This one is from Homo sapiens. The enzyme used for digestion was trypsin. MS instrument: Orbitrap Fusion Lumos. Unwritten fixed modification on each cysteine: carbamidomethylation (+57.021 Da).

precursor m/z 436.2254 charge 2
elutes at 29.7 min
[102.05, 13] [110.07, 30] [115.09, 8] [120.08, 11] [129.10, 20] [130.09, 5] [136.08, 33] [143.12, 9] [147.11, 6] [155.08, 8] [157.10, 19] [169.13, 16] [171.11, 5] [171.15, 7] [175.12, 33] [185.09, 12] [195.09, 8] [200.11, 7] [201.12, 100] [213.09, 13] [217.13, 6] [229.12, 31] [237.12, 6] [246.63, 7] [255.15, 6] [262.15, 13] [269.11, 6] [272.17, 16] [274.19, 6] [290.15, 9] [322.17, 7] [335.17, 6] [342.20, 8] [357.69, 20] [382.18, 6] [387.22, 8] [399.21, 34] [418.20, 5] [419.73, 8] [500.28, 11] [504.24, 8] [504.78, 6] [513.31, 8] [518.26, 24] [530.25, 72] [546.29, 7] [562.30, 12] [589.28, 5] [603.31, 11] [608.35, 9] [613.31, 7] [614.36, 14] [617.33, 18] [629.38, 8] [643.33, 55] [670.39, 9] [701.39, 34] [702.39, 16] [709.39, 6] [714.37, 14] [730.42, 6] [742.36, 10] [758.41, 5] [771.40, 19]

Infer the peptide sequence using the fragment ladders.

A precursor at m/z 436.2254 with charge 2+ means a neutral mass of 870.436 Da.

y ions read from the C-terminal end; the starting point is water plus a proton (19.018):
y1 175.12: +156.10 = R
y2 262.15: +87.03 = S
y3 399.21: +137.06 = H
y4 530.25: +131.04 = M
y5 643.33: +113.08 = L/I
Taking the last y ion from MH+ leaves 228.11 = a gap consistent with D + L/I, or E + V

With a proton (1.007) as the starting point, the b ladder from the N-terminus reads:
b2 229.12: +228.11 = a gap consistent with D + L/I, or E + V, or M + P
b3 342.20: +113.08 = L/I

Together the steps give <228.11>LMHSR, with each open stretch written as its mass. Leu and Ile weigh the same, so both are written L.

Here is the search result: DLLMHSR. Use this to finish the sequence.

The gap of 228.11 is DL, calculated 228.111.
Its calculated mass is 870.438 Da, and the precursor gives 870.436.

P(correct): 0.99
Identified fragments:
- 110.07: immonium H
- 175.12: y(1)
- 201.12: a(2)
- 229.12: b(2)
- 262.15: y(2)
- 269.11: int(MH)
- 322.17: y(5)^2
- 342.20: b(3)
- 382.18: y(3)-17
- 399.21: y(3)
- 530.25: y(4)
- 643.33: y(5)